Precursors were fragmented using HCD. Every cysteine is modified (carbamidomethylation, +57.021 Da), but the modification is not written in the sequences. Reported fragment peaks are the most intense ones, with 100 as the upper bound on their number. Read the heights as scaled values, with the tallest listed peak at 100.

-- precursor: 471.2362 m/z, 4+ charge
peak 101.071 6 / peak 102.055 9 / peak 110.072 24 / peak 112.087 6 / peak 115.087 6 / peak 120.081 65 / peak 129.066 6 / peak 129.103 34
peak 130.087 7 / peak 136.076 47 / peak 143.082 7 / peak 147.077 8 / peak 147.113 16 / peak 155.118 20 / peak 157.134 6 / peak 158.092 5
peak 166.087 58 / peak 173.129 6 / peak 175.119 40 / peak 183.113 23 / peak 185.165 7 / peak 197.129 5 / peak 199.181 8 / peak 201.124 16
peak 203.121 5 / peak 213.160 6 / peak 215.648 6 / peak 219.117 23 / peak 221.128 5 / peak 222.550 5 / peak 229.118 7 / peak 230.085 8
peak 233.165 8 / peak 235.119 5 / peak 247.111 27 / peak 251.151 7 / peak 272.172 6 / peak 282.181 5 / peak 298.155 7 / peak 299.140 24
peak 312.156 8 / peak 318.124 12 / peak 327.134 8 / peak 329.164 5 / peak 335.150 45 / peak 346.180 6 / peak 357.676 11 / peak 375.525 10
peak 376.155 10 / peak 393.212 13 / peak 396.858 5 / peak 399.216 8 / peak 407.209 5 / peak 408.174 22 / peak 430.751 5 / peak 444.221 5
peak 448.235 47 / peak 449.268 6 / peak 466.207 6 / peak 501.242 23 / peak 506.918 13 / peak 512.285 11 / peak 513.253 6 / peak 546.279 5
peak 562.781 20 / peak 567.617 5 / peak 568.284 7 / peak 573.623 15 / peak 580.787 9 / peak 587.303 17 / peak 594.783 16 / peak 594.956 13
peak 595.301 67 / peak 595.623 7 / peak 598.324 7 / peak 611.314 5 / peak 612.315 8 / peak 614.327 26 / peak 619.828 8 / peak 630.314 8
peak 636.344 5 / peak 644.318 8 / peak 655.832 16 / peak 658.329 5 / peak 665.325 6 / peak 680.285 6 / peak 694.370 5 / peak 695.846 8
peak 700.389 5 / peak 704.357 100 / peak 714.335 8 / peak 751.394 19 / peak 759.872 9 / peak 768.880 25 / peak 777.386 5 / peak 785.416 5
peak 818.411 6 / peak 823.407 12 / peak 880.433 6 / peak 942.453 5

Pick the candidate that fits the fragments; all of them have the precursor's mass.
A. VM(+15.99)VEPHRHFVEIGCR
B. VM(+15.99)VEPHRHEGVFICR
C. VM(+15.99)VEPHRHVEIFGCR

Answer: B
Count the b and y ions that match: 11 for A, 19 for B and 11 for C.

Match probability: 0.99
Identified fragments:
102.055  imm(E)
110.072  imm(H)
112.087  imm(R-NH3)
120.081  imm(F)
158.092  y1-NH3+
175.119  y1+
183.113  b2-CH4SO+
201.124  internal VE-CO
219.117  a2+
229.118  internal VE
235.119  internal PH
247.111  b2+
282.181  b3-CH4SO+
298.155  y4++
318.124  y2-NH3+
335.150  y2+
346.180  b3+
376.155  internal M(+15.99)VE
396.858  b10+++
448.235  y3+
587.303  y9++
594.783  b10++
594.956  y14+++
595.301  y4+
644.318  b11++
655.832  y10++
694.370  y5+
695.846  y11-NH3++
704.357  y11++
751.394  y6+
759.872  y12-H2O++
768.880  y12++
818.411  y13++
880.433  y7+